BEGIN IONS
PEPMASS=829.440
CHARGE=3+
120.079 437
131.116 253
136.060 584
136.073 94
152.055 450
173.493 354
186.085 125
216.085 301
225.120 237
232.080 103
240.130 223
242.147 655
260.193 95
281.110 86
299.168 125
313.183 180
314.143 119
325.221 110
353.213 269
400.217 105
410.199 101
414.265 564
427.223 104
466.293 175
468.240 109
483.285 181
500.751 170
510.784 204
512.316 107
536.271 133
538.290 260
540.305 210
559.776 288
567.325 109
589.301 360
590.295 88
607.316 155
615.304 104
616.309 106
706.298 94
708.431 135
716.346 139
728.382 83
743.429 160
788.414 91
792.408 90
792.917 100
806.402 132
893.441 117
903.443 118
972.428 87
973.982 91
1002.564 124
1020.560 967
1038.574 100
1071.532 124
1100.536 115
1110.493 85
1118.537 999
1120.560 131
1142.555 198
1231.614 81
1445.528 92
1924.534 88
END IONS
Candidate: LQANLTFDPAALLPGASPKS(ph)PGLK
Estimated confidence: very strong
Molecular formula: C110H181N28O35P | Calculated monoisotopic mass: 2485.2982 Da | Cleavages seen: 14 of 23 | Protein match: CapZ-interacting protein (RCSD1, Q6JBY9) | Position in protein: 89-112 | Organism: Homo sapiens | Order taken from the database: L1-Q2, T6-F7, P9-A10, P14-A16, P18-S20, P21-G22, L23-K24
Fragment matches: {"1118.537": "y11", "1020.560": "y11-H3PO4", "242.147": "b2", "414.265": "y4", "120.079": "imm F", "559.776": "y11^2", "353.213": "internal PAAL", "538.290": "internal PGASPK", "225.120": "b2-NH3", "240.130": "internal PAA", "540.305": "b5", "510.784": "y11-H3PO4^2", "1142.555": "b11", "483.285": "y5-H3PO4", "313.183": "b3", "466.293": "internal PAALL", "743.429": "y16-H3PO4^2", "607.316": "y12-H2O^2", "708.431": "y7-H3PO4", "806.402": "y7", "186.085": "internal AN", "299.168": "internal ANL", "1071.532": "b10", "314.143": "internal QAN", "903.443": "b8", "893.441": "y8", "1100.536": "y11-H2O", "567.325": "y12-H3PO4^2", "512.316": "a5", "616.309": "y12^2", "400.217": "internal ANLT", "427.223": "b4", "410.199": "b4-NH3", "1038.574": "y21-H3PO4^2", "792.917": "y16^2+i", "260.193": "y2", "788.414": "b7", "973.982": "y19^2", "792.408": "y16^2", "1231.614": "y12"}

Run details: The biological material was derived from Homo sapiens. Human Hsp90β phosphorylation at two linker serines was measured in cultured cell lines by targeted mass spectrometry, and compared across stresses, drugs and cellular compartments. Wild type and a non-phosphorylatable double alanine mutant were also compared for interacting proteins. Measurements were performed with Orbitrap Fusion as the instrument.